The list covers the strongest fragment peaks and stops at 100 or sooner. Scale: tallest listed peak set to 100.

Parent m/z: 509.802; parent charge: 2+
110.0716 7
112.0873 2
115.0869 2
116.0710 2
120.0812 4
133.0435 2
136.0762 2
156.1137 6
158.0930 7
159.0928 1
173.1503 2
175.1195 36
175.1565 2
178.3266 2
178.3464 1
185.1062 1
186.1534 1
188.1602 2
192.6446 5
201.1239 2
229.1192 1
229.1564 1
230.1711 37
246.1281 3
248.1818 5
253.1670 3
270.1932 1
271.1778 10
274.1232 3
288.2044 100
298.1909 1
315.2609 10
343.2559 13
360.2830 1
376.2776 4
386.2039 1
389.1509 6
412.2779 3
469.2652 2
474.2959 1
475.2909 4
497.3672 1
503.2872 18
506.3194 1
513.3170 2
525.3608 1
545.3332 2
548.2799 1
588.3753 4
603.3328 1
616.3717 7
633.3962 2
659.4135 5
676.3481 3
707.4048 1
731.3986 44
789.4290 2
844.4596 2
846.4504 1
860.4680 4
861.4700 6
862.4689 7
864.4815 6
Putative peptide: [+229.1629]-MAALDLR, probability 85%
Bond coverage: 4 of 6 | Protein: Vacuolar ATPase assembly protein VMA22 (VMA22, Q96NT0) | Protein positions: 1-7 | Protein's organism: Homo sapiens | Neutral mass: 1017.589 Da
What each peak is: 112.09 imm R-NH3, 158.09 y1-NH3, 175.12 y1, 201.12 int(LD-CO), 229.12 int(LD), 230.17 cleaved tag, 270.19 y2-H2O, 271.18 y2-NH3, 288.20 y2, 386.20 y3-NH3, 475.29 a3, 503.29 b3, 588.38 a4, 616.37 b4, 731.40 b5

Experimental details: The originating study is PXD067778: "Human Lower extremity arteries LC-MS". Species of origin: Homo sapiens. Experimental condition: material: lower extremity artery. The digest was prepared with trypsin. Spectra were recorded on TripleTOF 5600 using HCD fragmentation.